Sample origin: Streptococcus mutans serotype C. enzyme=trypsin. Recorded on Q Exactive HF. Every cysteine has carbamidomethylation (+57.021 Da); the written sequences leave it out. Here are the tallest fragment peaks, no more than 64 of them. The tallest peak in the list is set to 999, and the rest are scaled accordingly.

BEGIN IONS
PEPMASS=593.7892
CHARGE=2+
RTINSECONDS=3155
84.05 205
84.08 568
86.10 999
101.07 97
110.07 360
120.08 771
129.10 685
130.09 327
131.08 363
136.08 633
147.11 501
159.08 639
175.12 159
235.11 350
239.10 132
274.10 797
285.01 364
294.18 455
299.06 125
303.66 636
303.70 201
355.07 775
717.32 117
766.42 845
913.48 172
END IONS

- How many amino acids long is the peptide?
  Peptide length = 11 residues.

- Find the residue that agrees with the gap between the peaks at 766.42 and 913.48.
  Observed 147.06, residue mass 147.07, matched to phenylalanine (F).

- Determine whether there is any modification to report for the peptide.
  No, none.

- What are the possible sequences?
  - TGDFGNSTIFK, high, 99%

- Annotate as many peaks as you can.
  L/I immonium 86.10
y7 766.42
b3 274.10
F immonium 120.08
y1-H2O 129.10
b2 159.08
K-NH3 immonium 84.08
y1 147.11
y2 294.18
a2 131.08
y1-NH3 130.09
y8 913.48

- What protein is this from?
  SseB family protein (IGS65_008415, A0AAX1K266), residues 106 to 116.

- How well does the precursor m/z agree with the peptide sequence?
  The theoretical m/z is 593.7906, which gives an error of -2.3 ppm.